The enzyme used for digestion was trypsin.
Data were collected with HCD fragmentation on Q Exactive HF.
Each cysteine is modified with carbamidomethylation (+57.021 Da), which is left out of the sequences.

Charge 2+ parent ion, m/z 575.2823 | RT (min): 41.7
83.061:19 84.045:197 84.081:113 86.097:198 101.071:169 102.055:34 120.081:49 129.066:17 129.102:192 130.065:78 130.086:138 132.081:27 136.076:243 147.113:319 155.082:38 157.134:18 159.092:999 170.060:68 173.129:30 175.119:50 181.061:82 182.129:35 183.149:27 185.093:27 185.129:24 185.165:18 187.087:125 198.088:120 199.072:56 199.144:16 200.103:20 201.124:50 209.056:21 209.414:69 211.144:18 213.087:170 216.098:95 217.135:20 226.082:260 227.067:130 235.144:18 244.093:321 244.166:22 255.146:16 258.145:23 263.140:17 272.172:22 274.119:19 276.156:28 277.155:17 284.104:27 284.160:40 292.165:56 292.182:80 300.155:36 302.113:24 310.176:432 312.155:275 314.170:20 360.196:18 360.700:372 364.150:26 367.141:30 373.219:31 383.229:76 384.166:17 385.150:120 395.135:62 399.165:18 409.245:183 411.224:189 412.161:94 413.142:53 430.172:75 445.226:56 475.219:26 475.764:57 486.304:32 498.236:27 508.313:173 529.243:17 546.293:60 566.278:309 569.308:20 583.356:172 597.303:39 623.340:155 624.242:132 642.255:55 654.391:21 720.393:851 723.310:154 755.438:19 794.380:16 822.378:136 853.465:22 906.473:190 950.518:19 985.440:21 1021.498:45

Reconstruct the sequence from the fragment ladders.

The precursor appears at m/z 575.2823 with charge 2+; its neutral mass is 1148.550 Da.

Beginning at water plus a proton (19.018), read the y ions from the C-terminus:
y1 147.113: +128.095 = K
y2 310.176: +163.063 = Y
y3 409.245: +99.069 = V
y4 508.313: +99.068 = V
y5 623.340: +115.027 = D
y6 720.393: +97.053 = P
y7 906.473: +186.080 = W
y8 1021.498: +115.025 = D
Subtracting the last y ion from MH+: 128.06 = Q

b ladder from the N-terminus, baseline proton = 1.007:
b2 244.093: +243.086 = a gap that may be D + Q, or E + N, or G + W (this step gives no order)
b3 430.172: +186.079 = W
b5 642.255: +212.083 = a gap that may be D + P (this step gives no order)

The spectrum is assigned to QDWPDVVYK, calculated mass 1148.550 Da.

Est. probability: 99%
Fragment matches: 147.11 [y1], 310.18 [y2], 409.25 [y3], 508.31 [y4], 623.34 [y5], 720.39 [y6], 360.70 [y6²⁺], 906.47 [y7], 1021.50 [y8], 244.09 [b2], 430.17 [b3], 642.26 [b5], 129.10 [y1-H2O], 130.09 [y1-NH3], 292.17 [y2-H2O], 445.23 [y7-NH3²⁺], 226.08 [b2-H2O], 227.07 [b2-NH3], 412.16 [b3-H2O], 413.14 [b3-NH3], 624.24 [b5-H2O], 723.31 [b6-H2O], 822.38 [b7-H2O], 985.44 [b8-H2O], 101.07 [a1], 216.10 [a2], 566.28 [p-H2O²⁺], 185.09 [internal PD-CO], 199.14 [internal VV], 213.09 [internal PD], 235.14 [internal VY-CO], 263.14 [internal VY], 274.12 [internal DW-CO], 302.11 [internal DW], 312.16 [internal PDV], 314.17 [internal DVV], 399.17 [internal DWP], 411.22 [internal PDVV], 498.24 [internal WPDV], 84.05 [imm. Q-NH3], 84.08 [imm. K-NH3], 136.08 [imm. Y], 159.09 [imm. W]